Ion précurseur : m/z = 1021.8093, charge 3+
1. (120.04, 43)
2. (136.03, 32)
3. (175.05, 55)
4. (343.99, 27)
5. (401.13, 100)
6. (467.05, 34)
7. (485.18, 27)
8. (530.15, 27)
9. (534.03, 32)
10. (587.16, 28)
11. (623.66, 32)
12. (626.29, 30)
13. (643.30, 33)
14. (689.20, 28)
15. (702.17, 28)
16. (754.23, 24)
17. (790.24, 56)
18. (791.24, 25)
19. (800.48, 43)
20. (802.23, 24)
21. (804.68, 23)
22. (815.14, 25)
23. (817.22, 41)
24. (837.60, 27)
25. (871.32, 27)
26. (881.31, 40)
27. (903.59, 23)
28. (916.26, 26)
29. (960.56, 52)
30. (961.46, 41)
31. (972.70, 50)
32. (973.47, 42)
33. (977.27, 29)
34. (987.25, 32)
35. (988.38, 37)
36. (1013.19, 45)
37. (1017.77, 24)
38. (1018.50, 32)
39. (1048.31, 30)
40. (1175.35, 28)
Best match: RMNMGVLNC(cam)YVNFAAFSTGDLDSVPER
Estimated confidence: almost certain
Other candidates: nothing close
Monoisotopic mass: 3062.4048 Da
Intensity explained: 40%
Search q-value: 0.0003
Protein match: FI01414p (Mtr3, Q9VW53)
Identified fragments: 120.04 = F immonium; 136.03 = Y immonium; 175.05 = y1; 401.13 = y3; 587.16 = y5; 689.20 = b6; 702.17 = y6; 800.48 = b13²⁺; 802.23 = b7; 815.14 = y7; 871.32 = b15²⁺; 916.26 = b8; 987.25 = y9; 988.38 = b17²⁺; 1175.35 = y11

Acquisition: The study covers Drosophila melanogaster and Homo sapiens. Recorded for this sample: strain: S2. The protease used was trypsin. Acquired on Orbitrap Fusion. Fragment masses are of low resolution, good to about 0.5 m/z.